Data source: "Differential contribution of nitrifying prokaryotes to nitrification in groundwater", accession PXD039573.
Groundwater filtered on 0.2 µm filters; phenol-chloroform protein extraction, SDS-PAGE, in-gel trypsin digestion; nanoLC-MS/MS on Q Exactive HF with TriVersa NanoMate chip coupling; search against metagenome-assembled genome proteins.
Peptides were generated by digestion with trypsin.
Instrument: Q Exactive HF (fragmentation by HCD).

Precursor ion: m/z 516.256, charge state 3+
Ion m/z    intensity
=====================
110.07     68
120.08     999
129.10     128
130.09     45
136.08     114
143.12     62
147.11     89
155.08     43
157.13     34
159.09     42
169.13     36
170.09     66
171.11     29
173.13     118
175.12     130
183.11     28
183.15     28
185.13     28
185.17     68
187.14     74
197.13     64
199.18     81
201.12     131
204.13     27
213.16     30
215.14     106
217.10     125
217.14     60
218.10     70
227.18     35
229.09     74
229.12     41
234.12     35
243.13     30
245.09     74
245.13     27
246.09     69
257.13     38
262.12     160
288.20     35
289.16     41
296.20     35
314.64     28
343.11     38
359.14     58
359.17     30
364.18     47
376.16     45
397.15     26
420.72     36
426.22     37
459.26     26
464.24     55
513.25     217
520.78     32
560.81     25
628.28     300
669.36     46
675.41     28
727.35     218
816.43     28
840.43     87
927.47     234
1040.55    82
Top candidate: FNNMLSLVDSHNR (0.99)
Modified residues: none | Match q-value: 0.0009 | Order not fixed by the main ion series: F1-N2
Peak labels:
* 175.12 = y1
* 289.16 = y2
* 426.22 = y3
* 513.25 = y4
* 257.13 = y4++
* 628.28 = y5
* 314.64 = y5++
* 727.35 = y6
* 364.18 = y6++
* 840.43 = y7
* 420.72 = y7++
* 927.47 = y8
* 464.24 = y8++
* 1040.55 = y9
* 520.78 = y9++
* 262.12 = b2
* 376.16 = b3
* 245.09 = b2-NH3
* 359.14 = b3-NH3
* 234.12 = a2
* 173.13 = internal-LS-CO
* 183.11 = internal-LS-H2O
* 185.17 = internal-LV-CO
* 201.12 = internal-LS
* 213.16 = internal-LV
* 217.14 = internal-ML-CO
* 218.10 = internal-NM-CO
* 229.09 = internal-NN
* 245.13 = internal-ML
* 246.09 = internal-NM
* 359.17 = internal-NML
* 110.07 = imm(H)
* 120.08 = imm(F)